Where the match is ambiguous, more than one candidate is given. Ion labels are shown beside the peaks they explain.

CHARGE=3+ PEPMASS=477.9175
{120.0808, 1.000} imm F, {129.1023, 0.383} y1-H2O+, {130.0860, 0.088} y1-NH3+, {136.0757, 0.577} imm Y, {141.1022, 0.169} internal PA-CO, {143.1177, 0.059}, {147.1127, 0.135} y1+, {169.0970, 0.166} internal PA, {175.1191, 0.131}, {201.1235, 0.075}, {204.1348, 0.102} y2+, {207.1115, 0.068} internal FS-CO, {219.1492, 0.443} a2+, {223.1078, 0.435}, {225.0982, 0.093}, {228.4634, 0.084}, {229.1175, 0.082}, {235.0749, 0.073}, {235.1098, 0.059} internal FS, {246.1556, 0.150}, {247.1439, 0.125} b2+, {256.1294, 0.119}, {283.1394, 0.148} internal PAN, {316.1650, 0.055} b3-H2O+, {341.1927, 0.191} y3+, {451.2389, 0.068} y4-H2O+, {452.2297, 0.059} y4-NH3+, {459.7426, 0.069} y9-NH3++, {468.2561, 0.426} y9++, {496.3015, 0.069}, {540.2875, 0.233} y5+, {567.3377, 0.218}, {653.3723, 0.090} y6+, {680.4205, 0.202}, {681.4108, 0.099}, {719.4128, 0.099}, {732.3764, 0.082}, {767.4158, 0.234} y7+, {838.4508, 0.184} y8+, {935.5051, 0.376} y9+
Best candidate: VFSYPANLAQHGK, 99%
Modifications: none
Molecular formula: C66H98N18O18
Theoretical neutral mass: 1430.7306 Da
Mass error: +0.0 ppm
Cleavages seen: 9 of 12
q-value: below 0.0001
From protein: Zinc finger protein 607 (ZNF607, Q96SK3)
Precursor neutral mass: 1430.731 Da

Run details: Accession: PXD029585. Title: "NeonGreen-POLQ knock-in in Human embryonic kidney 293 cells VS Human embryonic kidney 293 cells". Species sampled: Homo sapiens. Conditions of this sample: strain: HEK-293T; material: nuclear extract; extract: mNeonGreen-Trap immunoprecipitation. Proteins were digested with trypsin. Tandem mass spectra were obtained on Orbitrap Exploris 480 by means of HCD fragmentation.